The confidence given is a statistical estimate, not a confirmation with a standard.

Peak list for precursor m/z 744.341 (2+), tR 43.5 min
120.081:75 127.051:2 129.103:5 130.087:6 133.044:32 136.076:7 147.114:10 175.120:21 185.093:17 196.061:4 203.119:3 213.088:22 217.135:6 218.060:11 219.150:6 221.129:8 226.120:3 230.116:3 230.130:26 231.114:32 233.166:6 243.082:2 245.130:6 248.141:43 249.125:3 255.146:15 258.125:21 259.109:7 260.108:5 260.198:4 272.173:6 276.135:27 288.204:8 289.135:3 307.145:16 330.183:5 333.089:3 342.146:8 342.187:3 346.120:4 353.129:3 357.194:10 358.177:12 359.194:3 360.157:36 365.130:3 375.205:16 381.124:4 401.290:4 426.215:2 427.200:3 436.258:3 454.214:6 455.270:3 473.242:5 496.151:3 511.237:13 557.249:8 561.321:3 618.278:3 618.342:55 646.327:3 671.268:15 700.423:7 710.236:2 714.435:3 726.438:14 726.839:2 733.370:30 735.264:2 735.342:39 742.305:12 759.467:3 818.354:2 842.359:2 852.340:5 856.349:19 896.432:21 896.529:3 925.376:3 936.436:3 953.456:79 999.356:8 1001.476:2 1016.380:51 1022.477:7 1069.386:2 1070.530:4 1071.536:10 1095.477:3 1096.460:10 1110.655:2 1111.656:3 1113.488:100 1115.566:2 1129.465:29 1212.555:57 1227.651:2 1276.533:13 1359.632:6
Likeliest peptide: QFVC[Carbamidomethyl]GYDGC[Carbamidomethyl]ILR
Est. probability: 99%
Molecular formula: C64H98N18O19S2
Calculated monoisotopic mass: 1486.6697 Da
Bonds covered: 11 of 11
Source protein: GDNF-inducible zinc finger protein 1-like (LOC113495557, A0A7E5VP96)
Precursor neutral mass: 1486.667 Da
Order not fixed by the main ion series: none
Fragment annotation: F immonium (120.08), C(cam) immonium (133.04), Y immonium (136.08), y1 (175.12), internal C[Carbamidomethyl]G (218.06), a2 (248.14), b2-H2O (258.13), b2-NH3 (259.11), internal VC[Carbamidomethyl] (260.11), b2 (276.14), y2 (288.20), internal DGC[Carbamidomethyl] (333.09), b3-H2O (357.19), b3-NH3 (358.18), b3 (375.21), internal C[Carbamidomethyl]GY (381.12), y3 (401.29), internal C[Carbamidomethyl]GYD (496.15), y9++ (557.25), y4 (561.32), y5 (618.34), y6 (733.37), p-H2O++ (735.34), b7-H2O (852.34), y7 (896.43), y8-NH3 (936.44), y8 (953.46), b9-H2O (1069.39), y9-H2O (1095.48), y9-NH3 (1096.46), y9 (1113.49), y10 (1212.56), y11 (1359.63)

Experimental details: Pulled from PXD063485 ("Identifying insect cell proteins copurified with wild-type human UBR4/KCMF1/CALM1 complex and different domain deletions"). The sample is from Trichoplusia ni. Experimental condition: strain: High Five cells; material: purified recombinant human UBR4/KCMF1/CALM1 complex with copurified insect proteins; extract: HisTrap affinity and size-exclusion purification. The digestion used trypsin. These are HCD spectra acquired on Orbitrap Exploris 480.